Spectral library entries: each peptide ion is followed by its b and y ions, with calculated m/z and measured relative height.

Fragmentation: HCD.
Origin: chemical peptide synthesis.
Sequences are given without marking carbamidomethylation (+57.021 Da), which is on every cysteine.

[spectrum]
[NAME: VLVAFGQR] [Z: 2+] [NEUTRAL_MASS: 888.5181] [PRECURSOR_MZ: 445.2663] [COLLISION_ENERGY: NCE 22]
175.119 1% <y1>
213.160 70% <b2>
254.137 1% <y4^2>
289.656 1% <y5^2>
303.178 1% <y2>
312.228 15% <b3>
339.190 13% <y6^2>
360.199 12% <y3>
383.265 5% <b4>
395.732 4% <y7^2>
507.267 29% <y4>
530.334 1% <b5>
578.305 56% <y5>
587.355 1% <b6>
677.373 100% <y6>
790.457 7% <y7>

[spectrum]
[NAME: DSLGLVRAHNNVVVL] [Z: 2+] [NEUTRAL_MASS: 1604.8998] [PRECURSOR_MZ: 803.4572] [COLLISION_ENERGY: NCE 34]
132.102 2% <y1>
203.066 4% <b2>
231.170 3% <y2>
316.150 2% <b3>
373.172 8% <b4>
475.264 6% <b9^2>
486.256 4% <b5>
532.286 28% <b10^2>
585.324 2% <b6>
589.307 100% <b11^2>
638.841 48% <b12^2>
688.376 15% <b13^2>
737.910 3% <b14^2>
741.425 5% <b7>
812.462 5% <b8>
949.521 11% <b9>
1021.590 2% <y9>
1063.564 2% <b10>
1120.659 2% <y10>
1177.607 3% <b11>
1276.676 2% <b12>
1290.764 3% <y12>
1375.744 1% <b13>

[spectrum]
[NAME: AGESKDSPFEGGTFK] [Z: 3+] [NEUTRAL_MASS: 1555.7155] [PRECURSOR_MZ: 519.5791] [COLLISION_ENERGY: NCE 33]
129.066 34% <b2>
147.113 26% <y1>
255.140 2% <y5^2>
258.108 9% <b3>
294.181 33% <y2>
338.151 5% <b7^2>
345.140 7% <b4>
386.677 15% <b8^2>
395.229 8% <y3>
441.721 19% <y8^2>
452.250 14% <y4>
460.211 3% <b9^2>
473.235 6% <b5>
485.237 2% <y9^2>
509.272 100% <y5>
588.262 6% <b6>
606.798 10% <y11^2>
638.314 91% <y6>
650.314 24% <y12^2>
675.294 76% <b7>
714.836 6% <y13^2>
743.346 36% <y14^2>
772.347 2% <b8>
785.383 35% <y7>
882.436 28% <y8>
919.416 11% <b9>
969.468 12% <y9>
1084.495 16% <y10>

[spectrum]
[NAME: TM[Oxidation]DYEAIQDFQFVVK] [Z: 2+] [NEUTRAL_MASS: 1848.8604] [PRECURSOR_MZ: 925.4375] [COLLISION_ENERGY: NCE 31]
147.113 41% <y1>
246.181 25% <y2>
249.090 70% <b2>
345.250 17% <y3>
364.117 100% <b3>
492.318 32% <y4>
527.181 24% <b4>
620.377 13% <y5>
656.223 17% <b5>
727.260 20% <b6>
767.445 36% <y6>
882.472 36% <y7>
1010.531 65% <y8>
1123.615 42% <y9>
1194.652 53% <y10>
1323.694 32% <y11>
1486.758 9% <y12>
1601.785 17% <y13>

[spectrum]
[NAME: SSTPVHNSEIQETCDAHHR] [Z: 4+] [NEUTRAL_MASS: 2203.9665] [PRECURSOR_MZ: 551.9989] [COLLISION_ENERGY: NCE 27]
175.071 15% <b2>
175.119 6% <y1>
260.641 6% <y4^2>
312.178 8% <y2>
385.165 4% <y9^3>
398.169 3% <y6^2>
422.860 9% <y10^3>
448.693 11% <y7^2>
449.237 4% <y3>
513.215 18% <y8^2>
577.244 38% <y9^2>
578.585 25% <y14^3>
611.608 8% <y15^3>
633.786 18% <y10^2>
635.301 5% <y5>
643.959 100% <y16^3>
677.641 42% <y17^3>
698.307 7% <y11^2>
706.652 8% <y18^3>
741.823 6% <y12^2>
795.331 5% <y6>
798.845 11% <y13^2>
867.374 10% <y14^2>
896.379 5% <y7>
916.908 3% <y15^2>
939.417 8% <b9>
1025.422 4% <y8>

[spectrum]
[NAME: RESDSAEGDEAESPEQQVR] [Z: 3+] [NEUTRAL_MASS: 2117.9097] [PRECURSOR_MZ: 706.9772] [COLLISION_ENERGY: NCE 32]
175.119 16% <y1>
274.187 5% <y2>
378.704 47% <y6^2>
388.164 10% <b7^2>
402.246 10% <y3>
422.220 18% <y7^2>
474.189 9% <b9^2>
488.210 11% <b4>
530.305 19% <y4>
538.710 9% <b10^2>
574.229 7% <b11^2>
575.242 8% <b5>
638.750 3% <b12^2>
646.279 39% <b6>
659.347 12% <y5>
756.400 100% <y6>
775.322 37% <b7>
832.343 13% <b8>
843.432 71% <y7>
923.372 3% <b17^2>
947.370 40% <b9>
972.474 31% <y8>
1043.512 16% <y9>
1076.413 37% <b10>
1147.450 24% <b11>
1172.554 4% <y10>
1276.492 15% <b12>
1363.524 10% <b13>